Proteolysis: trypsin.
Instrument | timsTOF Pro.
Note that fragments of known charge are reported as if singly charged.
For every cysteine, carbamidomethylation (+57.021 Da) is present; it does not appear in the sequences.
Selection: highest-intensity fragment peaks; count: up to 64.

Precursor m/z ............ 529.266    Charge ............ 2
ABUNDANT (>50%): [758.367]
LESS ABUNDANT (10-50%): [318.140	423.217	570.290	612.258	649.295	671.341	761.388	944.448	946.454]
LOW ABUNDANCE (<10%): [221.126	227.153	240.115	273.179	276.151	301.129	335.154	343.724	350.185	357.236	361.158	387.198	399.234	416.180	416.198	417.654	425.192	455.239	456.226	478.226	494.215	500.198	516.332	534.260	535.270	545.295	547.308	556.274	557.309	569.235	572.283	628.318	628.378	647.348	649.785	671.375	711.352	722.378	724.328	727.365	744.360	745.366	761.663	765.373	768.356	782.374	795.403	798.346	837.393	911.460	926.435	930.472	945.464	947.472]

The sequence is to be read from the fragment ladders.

The precursor m/z of 529.266 at charge 2+ translates to a neutral mass of 1056.517 Da.

The y-ion series, read from the C-terminus, with a start of 19.018 (water plus a proton):
y2 276.151: +257.133 = a mass that would fit A + W, or E + K, or R + T
y3 423.217: +147.066 = F
y4 570.290: +147.073 = F
y5 671.341: +101.051 = T
y6 758.367: +87.026 = S
y7 944.448: +186.081 = W
Subtracting the last y ion from MH+: 113.08 = L/I

In the b series, reading runs from the N-terminus and begins at a proton (1.007):
b 387.198: +386.191 = residues not identified by this step
b 782.374: +395.176 = residues not identified by this step
Gap between the last b ion and the whole peptide (MH+, less water): 257.14 = a mass that would fit E + K, or R + T

That gives LWSTFF[gap 257.133]; these steps do not settle the rest. L stands for leucine or isoleucine, which have the same mass.

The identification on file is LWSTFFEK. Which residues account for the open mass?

257.133 = EK (calculated 257.138)
Its calculated mass is 1056.528 Da, and the precursor gives 1056.517.

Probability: 99%
Ions assigned: 276.151 y2+ +EK | 423.217 y3+ +F | 570.290 y4+ +F | 671.341 y5+ +T | 758.367 y6+ +S | 944.448 y7+ +W | 387.198 b3+ +LWS | 782.374 b6+ +TFF | 926.435 y7-H2O+